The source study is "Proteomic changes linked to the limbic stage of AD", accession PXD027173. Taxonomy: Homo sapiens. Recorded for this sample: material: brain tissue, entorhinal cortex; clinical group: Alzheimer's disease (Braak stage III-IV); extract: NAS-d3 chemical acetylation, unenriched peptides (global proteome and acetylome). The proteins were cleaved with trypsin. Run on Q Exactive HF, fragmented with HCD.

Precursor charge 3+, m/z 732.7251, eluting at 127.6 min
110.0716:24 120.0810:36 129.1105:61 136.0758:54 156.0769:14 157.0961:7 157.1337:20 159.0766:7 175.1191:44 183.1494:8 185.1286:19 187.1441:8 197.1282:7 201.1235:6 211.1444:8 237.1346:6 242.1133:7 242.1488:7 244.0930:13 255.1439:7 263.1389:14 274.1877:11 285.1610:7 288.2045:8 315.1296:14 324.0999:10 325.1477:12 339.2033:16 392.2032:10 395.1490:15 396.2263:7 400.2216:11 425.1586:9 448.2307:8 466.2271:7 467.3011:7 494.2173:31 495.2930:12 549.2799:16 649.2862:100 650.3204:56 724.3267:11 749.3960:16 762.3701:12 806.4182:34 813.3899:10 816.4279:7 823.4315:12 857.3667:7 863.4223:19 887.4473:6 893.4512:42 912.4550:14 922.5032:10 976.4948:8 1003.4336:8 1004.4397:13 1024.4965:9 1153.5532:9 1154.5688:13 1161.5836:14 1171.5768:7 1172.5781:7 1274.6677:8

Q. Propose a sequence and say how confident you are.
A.
- IAGDAPLQGVLGGALTIPC[Carbamidomethyl]HVH, 0.99

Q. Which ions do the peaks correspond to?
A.
H immonium 110.0716
y(1) 156.0769
a(2) 157.1337
b(2) 185.1286
y(2)-H2O 237.1346
b(3) 242.1488
internal AGD 244.0930
y(2) 255.1439
internal AGDA 315.1296
y(5) 2+ 325.1477
internal PLQ 339.2033
y(3) 392.2032
internal PC[Carbamidomethyl]H 395.1490
internal PLQG 396.2263
internal PC[Carbamidomethyl]HV 494.2173
internal PLQGV 495.2930
y(5) 649.2862
y(6) 762.3701
b(9) 823.4315
y(7) 863.4223
b(10) 922.5032
y(8) 976.4948
y(11) 1161.5836
y(12) 1274.6677

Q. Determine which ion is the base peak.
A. The ion y(5) gives the peak at m/z 649.2862; it corresponds to the last 5 residues (PCHVH), charge 1+.

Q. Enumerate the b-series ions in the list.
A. b2, b3, b9 and b10.

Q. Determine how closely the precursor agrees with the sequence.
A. Expected m/z 732.7246; deviation +0.6 ppm.